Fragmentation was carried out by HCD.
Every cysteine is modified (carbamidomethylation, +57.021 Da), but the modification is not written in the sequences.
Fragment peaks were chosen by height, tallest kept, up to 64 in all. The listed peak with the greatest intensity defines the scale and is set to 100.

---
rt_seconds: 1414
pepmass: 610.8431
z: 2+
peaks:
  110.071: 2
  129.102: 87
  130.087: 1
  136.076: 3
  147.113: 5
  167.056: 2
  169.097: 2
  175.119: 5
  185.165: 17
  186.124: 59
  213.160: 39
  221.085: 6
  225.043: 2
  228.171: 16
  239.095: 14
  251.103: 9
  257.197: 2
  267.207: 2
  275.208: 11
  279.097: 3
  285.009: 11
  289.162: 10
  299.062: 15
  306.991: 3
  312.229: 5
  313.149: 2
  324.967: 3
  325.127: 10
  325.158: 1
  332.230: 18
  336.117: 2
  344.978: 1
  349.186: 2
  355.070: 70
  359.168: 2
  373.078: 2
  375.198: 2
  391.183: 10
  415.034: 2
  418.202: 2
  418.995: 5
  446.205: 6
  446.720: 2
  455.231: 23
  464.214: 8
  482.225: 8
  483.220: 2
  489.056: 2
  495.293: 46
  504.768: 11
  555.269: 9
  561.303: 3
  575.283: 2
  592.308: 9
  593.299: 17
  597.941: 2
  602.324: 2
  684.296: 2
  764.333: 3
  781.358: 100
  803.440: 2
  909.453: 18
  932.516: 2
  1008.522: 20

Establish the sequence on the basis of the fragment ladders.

The precursor has m/z 610.8431 and charge 2+, which gives a neutral mass of 1219.672 Da.

y ladder, starting at 19.018 for water plus a proton, read from the C-terminus:
y1 175.119: +156.101 = R
y2 289.162: +114.043 = N
y3 418.202: +129.040 = E
y4 555.269: +137.067 = H
y5 684.296: +129.027 = E
y6 781.358: +97.062 = P
y7 909.453: +128.095 = K
y8 1008.522: +99.069 = V
Gap from the last y ion to MH+: 212.16 = a gap, perhaps L/I + V

b ladder, read from the N-terminal end, beginning with a proton (1.007):
b2 213.160: +212.153 = a gap, perhaps L/I + V
b3 312.229: +99.069 = V
b 932.516: +620.287 = an open gap
End of the b ladder to MH+ - H2O: 270.15 = a gap, perhaps N + R

That gives <212.153>VKPEHENR; these steps do not settle the rest.

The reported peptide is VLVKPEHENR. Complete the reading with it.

212.153 Da is VL, whose residues add up to 212.152.
Calculated mass 1219.667 Da; observed 1219.672 Da.

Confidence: 99%
Ion assignments: 781.36 (y6), 213.16 (b2), 455.23 (y7^2+), 1008.52 (y8), 909.45 (y7), 185.17 (a2), 504.77 (y8^2+), 289.16 (y2), 391.18 (y6^2+), 555.27 (y4), 175.12 (y1), 312.23 (b3), 764.33 (y6-17), 561.30 (y9^2+), 446.72 (y7-17^2+), 932.52 (b8), 110.07 (immonium H), 684.30 (y5), 602.32 (prec-17^2+), 418.20 (y3)